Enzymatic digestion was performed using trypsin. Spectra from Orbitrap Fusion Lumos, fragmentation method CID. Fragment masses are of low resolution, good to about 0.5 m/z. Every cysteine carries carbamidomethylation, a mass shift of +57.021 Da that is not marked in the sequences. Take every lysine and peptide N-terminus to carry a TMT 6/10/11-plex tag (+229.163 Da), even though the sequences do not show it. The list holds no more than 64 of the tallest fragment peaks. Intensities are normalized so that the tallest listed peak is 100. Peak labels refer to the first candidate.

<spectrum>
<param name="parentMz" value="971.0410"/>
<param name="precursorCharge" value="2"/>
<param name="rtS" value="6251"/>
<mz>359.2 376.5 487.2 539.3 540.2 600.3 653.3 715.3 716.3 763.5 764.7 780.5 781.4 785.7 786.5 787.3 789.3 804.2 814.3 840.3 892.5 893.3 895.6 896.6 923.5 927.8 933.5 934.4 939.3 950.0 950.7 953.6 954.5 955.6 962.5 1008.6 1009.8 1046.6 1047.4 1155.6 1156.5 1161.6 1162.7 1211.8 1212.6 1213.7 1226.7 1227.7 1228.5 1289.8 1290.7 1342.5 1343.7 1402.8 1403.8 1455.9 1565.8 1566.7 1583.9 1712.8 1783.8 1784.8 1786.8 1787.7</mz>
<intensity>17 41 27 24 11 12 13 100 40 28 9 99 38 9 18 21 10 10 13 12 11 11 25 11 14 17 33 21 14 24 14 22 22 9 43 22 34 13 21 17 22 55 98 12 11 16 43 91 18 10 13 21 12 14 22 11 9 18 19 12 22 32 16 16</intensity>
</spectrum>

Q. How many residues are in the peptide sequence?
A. Length: 12 residues.

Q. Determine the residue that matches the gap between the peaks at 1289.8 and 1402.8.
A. The two peaks differ by 113.0; this matches leucine or isoleucine (L/I), residue mass 113.1.

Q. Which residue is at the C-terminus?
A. K (lysine).

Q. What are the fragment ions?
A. 376.5 [y1]; 539.3 [y2]; 780.5 [y4]; 895.6 [y5]; 1008.6 [y6]; 1155.6 [y7]; 1226.7 [y8]; 359.2 [b1]; 487.2 [b2]; 600.3 [b3]; 715.3 [b4]; 786.5 [b5]; 933.5 [b6]; 1046.6 [b7]; 1161.6 [b8]; 1289.8 [b9]; 1402.8 [b10]; 1565.8 [b11]; 763.5 [y4-NH3]; 540.2 [y2+i]; 716.3 [b4+i]; 781.4 [y4+i]; 896.6 [y5+i]; 934.4 [b6+i]

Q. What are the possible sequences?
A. EQLDAFIDQLYK
ID confidence: almost certain
Next best: nothing close